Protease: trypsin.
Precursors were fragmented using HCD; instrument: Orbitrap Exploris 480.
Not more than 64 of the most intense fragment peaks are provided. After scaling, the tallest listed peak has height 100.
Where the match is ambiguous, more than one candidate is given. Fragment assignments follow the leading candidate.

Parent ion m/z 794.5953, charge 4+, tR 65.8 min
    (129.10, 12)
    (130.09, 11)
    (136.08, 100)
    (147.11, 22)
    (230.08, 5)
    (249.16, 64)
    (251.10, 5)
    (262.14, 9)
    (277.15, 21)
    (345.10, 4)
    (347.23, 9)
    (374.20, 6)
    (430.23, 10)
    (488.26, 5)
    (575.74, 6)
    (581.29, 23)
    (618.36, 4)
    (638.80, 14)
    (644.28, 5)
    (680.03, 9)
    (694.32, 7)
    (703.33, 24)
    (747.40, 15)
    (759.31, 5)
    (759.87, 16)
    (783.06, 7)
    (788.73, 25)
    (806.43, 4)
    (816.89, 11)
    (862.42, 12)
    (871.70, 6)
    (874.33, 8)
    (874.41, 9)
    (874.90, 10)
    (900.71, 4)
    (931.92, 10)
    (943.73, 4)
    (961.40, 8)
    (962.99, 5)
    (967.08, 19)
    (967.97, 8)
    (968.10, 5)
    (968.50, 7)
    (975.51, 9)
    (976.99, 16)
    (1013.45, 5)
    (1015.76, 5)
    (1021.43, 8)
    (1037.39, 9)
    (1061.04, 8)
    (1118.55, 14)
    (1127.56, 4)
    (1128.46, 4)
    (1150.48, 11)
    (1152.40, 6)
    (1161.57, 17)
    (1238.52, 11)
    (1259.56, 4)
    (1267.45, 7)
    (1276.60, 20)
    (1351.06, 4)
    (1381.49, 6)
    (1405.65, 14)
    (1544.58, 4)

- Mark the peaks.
  147.11: y1, 347.23: y3, 618.36: y5, 747.40: y6, 374.20: y6^2, 862.42: y7, 975.51: y8, 488.26: y8^2, 1161.57: y10, 581.29: y10^2, 1276.60: y11, 638.80: y11^2, 1405.65: y12, 703.33: y12^2, 759.87: y13^2, 816.89: y14^2, 874.41: y15^2, 931.92: y16^2, 1013.45: y17^2, 1238.52: y21^2, 871.70: y22^3, 900.71: y23^3, 967.08: y25^3, 1021.43: y26^3, 277.15: b2, 1150.48: b10, 575.74: b10^2, 129.10: y1-H2O, 130.09: y1-NH3, 694.32: y12-H2O^2, 249.16: a2, 230.08: int(DN), 345.10: int(DDN), 136.08: Imm-Y, 874.90: y15^2 iso1

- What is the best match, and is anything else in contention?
  LYAQSHGYDDYDDNLEDGEIDERDSLK
Chance of being right: 99%

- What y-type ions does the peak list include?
  y1, y3, y5, y6, y7, y8, y10, y11, y12, y13, y14, y15, y16, y17, y21, y22, y23, y25 and y26.

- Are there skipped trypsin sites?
  Yes; the enzyme missed 1, after R23.